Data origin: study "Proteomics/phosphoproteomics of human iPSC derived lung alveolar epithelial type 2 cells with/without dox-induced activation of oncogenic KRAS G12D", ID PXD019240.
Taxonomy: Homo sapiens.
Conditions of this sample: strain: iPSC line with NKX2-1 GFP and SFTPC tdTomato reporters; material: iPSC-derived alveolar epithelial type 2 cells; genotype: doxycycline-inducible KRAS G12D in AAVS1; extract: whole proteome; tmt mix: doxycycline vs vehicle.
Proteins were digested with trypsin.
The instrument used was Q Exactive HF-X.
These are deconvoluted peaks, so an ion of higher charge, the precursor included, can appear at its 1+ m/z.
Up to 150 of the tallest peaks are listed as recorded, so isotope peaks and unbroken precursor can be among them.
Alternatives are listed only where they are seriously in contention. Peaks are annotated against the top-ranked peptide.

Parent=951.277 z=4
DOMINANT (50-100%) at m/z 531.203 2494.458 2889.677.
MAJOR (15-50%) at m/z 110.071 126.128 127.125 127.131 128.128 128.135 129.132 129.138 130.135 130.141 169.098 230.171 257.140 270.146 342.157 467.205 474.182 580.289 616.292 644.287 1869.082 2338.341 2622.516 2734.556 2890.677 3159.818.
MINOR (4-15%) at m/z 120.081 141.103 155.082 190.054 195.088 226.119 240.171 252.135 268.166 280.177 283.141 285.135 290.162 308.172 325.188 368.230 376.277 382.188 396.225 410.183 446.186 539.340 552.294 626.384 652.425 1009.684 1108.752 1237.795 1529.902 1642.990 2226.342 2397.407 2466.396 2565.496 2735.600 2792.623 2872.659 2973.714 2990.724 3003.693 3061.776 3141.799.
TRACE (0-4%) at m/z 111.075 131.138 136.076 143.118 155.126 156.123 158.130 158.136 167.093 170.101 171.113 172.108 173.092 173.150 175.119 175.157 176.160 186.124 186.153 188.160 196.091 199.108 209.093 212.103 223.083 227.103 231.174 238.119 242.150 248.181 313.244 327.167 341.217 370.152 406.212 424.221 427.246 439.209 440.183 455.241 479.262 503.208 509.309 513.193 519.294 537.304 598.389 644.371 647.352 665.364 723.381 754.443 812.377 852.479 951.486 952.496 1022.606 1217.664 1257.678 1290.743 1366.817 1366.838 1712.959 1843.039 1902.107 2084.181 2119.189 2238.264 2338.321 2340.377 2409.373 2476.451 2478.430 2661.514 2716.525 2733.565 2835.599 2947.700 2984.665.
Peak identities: 376.277 is y1+ +K[TMT6plex]; 539.340 is y2+ +Y; 652.425 is y3+ +L; 1009.684 is y4+ +K[TMT6plex]; 1108.752 is y5+ +V; 1237.795 is y6+ +E; 1366.838 is y7+ +E; 1529.902 is y8+ +Y; 1642.990 is y9+ +L; 1869.082 is y11+ +PE; 2226.342 is y12+ +K[TMT6plex]; 2340.377 is y13+ +N; 2397.407 is y14+ +G; 2494.458 is y15+ +P; 2565.496 is y16+ +A; 2622.516 is y17+ +G; 2735.600 is y18+ +I; 2792.623 is y19+ +G; 2889.677 is y20+ +P; 2990.724 is y21+ +T; 3061.776 is y22+ +A; 190.054 is b1+ +[Acetyl]-M[Oxidation]; 474.182 is b3+ +FH; 531.203 is b4+ +G; 644.287 is b5+ +I; 812.377 is b7+ +PA; 2476.451 is y15-H2O+; 2872.659 is y20-NH3+; 2973.714 is y21-NH3+; 3141.799 is y23-NH3+; 410.183 is b3-CH4SO+; 467.205 is b4-CH4SO+; 513.193 is b4-H2O+; 580.289 is b5-CH4SO+; 446.186 is a3+; 503.208 is a4+; 616.292 is a5+; 141.103 is internal PA-CO; 143.118 is internal GI-CO; 155.082 is internal PG; 167.093 is internal HG-CO; 169.098 is internal PA; 171.113 is internal GI; 173.092 is internal AT; 195.088 is internal HG; 199.108 is internal TP; 209.093 is internal PE-H2O; 226.119 is internal GAP; 227.103 is internal PE; 242.150 is internal IGA; 252.135 is internal PAT-H2O; 257.140 is internal FH-CO; 268.166 is internal GIP; 270.146 is internal PAT; 283.141 is internal GAPG; 285.135 is internal FH; 308.172 is internal HGI; 325.188 is internal PGIG; 327.167 is internal ATPG; 342.157 is internal FHG; 396.225 is internal PGIGA; 424.221 is internal PATPG; 455.241 is internal FHGI; 537.304 is internal PATPGI; 626.384 is internal PGNK[TMT6plex]; 852.479 is internal PGNK[TMT6plex]PE; 110.071 is imm H; 120.081 is imm F; 136.076 is imm Y; 230.171 is tag ion; 126.128 is tag reporter; 127.125 is tag reporter; 127.131 is tag reporter; 128.128 is tag reporter; 128.135 is tag reporter; 129.132 is tag reporter; 129.138 is tag reporter; 130.135 is tag reporter; 130.141 is tag reporter; 131.138 is tag reporter; 111.075 is imm H M+1; 170.101 is internal PA M+1; 196.091 is internal HG M+1; 231.174 is tag ion M+1; 2890.677 is y20+ M+1
Matches:
- [Acetyl]-M[Oxidation]FHGIPATPGIGAPGNK[TMT6plex]PELYEEVK[TMT6plex]LYK[TMT6plex] - 0.99
Modifications: acetylation on the N-terminus, oxidation on M1, a TMT 6/10/11-plex tag on K17, a TMT 6/10/11-plex tag on K25 and a TMT 6/10/11-plex tag on K28; Elemental formula: C168[13C]12H280N37[15N]3O47S; Backbone bonds with an ion: 25 of 27; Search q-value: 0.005; Protein: Vacuolar protein sorting-associated protein 28 homolog (VPS28, Q9UK41); Order not shown by the fragments: F2-H3, P18-E19